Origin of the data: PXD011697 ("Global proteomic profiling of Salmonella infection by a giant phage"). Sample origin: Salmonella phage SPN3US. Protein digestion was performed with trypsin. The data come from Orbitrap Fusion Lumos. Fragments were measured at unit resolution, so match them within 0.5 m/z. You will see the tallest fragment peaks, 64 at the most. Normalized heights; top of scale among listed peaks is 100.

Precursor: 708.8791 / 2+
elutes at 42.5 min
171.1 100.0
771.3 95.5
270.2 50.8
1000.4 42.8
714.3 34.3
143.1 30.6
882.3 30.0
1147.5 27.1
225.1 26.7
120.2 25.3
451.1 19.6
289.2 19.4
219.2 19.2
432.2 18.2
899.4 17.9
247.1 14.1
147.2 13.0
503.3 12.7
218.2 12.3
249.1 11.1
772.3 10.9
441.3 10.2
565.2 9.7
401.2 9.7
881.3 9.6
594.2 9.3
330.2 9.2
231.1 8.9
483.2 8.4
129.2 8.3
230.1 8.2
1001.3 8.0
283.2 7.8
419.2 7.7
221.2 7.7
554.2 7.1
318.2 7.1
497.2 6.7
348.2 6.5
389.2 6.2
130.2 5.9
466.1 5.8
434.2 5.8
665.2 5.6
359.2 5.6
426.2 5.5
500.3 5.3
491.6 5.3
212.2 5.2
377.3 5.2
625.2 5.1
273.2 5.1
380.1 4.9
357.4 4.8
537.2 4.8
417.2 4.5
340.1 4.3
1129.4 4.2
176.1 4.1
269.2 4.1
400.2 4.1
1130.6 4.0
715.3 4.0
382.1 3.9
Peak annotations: 147.2 = y1 +K, 218.2 = y2 +A, 289.2 = y3 +A, 432.2 = y4 +E[+14.0157], 503.3 = y5 +A, 714.3 = y7 +PN, 771.3 = y8 +G, 899.4 = y9 +Q, 1000.4 = y10 +T, 1147.5 = y11 +F, 171.1 = b2 +VA, 270.2 = b3 +V, 417.2 = b4 +F, 441.3 = y9-H2O²⁺, 400.2 = b4-NH3, 500.3 = b5-H2O, 143.1 = a2, 389.2 = a4, 120.2 = Imm-F, 715.3 = y7+i, 772.3 = y8+i, 1001.3 = y10+i
Candidates, best first:
1. VAVFTQGPNAE[+14.0157]AAK (90%)
Modifications: methylation on E11
Formula: C63H101N17O20
Explained intensity: 61%
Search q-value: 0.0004
Residues the ladder does not order: V1-A2, P8-N9